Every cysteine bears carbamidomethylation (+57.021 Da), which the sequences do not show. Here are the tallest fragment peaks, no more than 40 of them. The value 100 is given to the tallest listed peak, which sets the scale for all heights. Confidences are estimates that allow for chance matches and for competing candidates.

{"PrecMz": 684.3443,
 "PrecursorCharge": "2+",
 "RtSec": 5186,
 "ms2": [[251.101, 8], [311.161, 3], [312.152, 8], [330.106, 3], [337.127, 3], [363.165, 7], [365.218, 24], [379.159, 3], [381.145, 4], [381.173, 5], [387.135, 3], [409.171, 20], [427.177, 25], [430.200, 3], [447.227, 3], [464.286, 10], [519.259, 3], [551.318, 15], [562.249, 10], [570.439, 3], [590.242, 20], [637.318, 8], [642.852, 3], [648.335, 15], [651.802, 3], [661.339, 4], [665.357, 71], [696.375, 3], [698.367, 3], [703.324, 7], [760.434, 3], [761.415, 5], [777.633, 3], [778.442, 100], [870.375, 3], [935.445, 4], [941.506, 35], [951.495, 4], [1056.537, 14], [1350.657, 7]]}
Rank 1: (-17.03)-QVTDYLNSVFAK, probability 99%
PTMs: cyclisation to pyroglutamate on the N-terminus
Calculated mass: 1366.6769 Da
Precursor error: -2.1 ppm
Explained intensity: 80%
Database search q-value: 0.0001
Neutral mass: 1366.674 Da
Identified fragments:
* 365.218 = y3
* 464.286 = y4
* 551.318 = y5
* 665.357 = y6
* 778.442 = y7
* 941.506 = y8
* 1056.537 = y9
* 312.152 = b3
* 427.177 = b4
* 590.242 = b5
* 703.324 = b6
* 648.335 = y6-17
* 760.434 = y7-18
* 761.415 = y7-17
* 409.171 = b4-18
* 562.249 = a5

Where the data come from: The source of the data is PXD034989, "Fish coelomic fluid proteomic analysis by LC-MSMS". Protease: trypsin. Measurements were performed with timsTOF Pro as the instrument.